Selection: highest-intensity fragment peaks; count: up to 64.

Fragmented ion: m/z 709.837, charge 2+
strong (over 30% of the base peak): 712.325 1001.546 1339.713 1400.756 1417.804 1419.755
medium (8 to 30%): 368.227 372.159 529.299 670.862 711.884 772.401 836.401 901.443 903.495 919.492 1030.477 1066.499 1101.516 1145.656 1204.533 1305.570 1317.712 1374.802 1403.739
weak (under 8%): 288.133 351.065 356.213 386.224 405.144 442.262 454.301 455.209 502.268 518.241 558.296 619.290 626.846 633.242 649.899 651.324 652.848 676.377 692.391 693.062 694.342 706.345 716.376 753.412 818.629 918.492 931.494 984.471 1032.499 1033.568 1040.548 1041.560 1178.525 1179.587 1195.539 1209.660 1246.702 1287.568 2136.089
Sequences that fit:
1. ITCAEEGWSPTPK	0.99
PTMs: none | Elemental formula: C62H95N15O21S | Calculated mass: 1417.6548 Da | From protein: Complement factor H-related protein 2 (CFHR2, P36980) | Position in protein: 70-82 | Stretches of unproven order: G7-W8, P10-K13
Peak labels: 442.262 [y4], 529.299 [y5], 772.401 [y7], 901.443 [y8], 1030.477 [y9], 1101.516 [y10], 1204.533 [y11], 1287.568 [y12-H2O], 1305.570 [y12]

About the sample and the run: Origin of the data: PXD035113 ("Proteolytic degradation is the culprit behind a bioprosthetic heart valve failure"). In terms of species, the sample is from Homo sapiens. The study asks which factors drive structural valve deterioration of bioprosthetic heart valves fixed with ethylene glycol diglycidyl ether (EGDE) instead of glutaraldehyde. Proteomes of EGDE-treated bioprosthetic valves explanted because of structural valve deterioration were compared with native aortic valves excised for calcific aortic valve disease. Enzymatic digestion was performed using trypsin. Run on maXis.